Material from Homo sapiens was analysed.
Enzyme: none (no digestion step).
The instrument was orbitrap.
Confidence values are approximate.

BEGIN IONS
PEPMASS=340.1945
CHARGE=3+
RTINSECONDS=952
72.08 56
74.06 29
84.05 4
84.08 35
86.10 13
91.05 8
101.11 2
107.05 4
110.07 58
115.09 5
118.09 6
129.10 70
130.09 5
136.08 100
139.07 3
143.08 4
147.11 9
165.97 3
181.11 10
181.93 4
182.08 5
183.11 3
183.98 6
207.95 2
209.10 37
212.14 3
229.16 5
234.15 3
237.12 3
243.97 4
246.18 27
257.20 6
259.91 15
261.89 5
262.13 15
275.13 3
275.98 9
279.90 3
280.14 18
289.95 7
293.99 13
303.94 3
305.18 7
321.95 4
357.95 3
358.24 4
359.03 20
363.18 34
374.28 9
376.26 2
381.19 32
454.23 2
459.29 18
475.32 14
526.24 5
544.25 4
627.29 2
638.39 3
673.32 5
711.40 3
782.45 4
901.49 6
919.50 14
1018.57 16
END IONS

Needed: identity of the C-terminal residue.
Valine (V).

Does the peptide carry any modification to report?
None to report.

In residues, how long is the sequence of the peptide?
The peptide is 9 residues long.

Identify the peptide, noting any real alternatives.
HAATYTKKV
How sure: 99%

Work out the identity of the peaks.
  72.08 immonium V
  74.06 immonium T
  84.08 immonium K-NH3
  101.11 immonium K
  110.07 immonium H
  115.09 int(AA-CO)
  118.09 y1
  136.08 immonium Y
  143.08 int(AA)
  181.11 a2
  209.10 b2
  229.16 y2-NH3
  246.18 y2
  257.20 int(KK)
  262.13 b3-H2O
  280.14 b3
  358.24 int(TKK)
  363.18 b4-H2O
  374.28 y3
  381.19 b4
  475.32 y4
  526.24 b5-H2O
  544.25 b5
  627.29 b6-H2O
  638.39 y5
  901.49 b8
  1018.57 prec